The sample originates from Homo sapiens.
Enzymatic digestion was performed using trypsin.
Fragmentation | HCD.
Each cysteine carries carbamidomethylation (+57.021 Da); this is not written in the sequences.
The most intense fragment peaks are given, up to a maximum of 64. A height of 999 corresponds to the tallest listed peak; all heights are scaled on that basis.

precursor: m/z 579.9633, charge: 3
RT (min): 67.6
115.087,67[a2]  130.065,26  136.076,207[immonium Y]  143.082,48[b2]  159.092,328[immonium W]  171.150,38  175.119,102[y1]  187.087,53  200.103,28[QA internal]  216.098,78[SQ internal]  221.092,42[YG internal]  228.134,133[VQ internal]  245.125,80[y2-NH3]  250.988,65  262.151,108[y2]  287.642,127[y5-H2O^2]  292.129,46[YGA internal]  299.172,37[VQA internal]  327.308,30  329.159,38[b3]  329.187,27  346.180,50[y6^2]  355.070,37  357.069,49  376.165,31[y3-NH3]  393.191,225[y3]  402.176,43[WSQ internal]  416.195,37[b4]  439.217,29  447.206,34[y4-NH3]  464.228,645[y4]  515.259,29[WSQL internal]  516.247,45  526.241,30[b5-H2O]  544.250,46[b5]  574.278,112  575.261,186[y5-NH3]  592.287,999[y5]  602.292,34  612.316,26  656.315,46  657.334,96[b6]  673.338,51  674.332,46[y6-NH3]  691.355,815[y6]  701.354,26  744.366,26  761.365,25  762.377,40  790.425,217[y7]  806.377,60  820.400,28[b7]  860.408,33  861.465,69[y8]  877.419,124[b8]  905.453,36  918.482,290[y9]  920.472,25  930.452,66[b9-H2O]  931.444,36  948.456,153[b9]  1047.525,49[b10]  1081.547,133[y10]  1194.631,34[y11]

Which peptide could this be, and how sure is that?
- AAWSQLYGAVVQAMSR | near certain

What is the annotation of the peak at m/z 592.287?
m/z 592.287 = y5; the last 5 residues (QAMSR), charge 1+.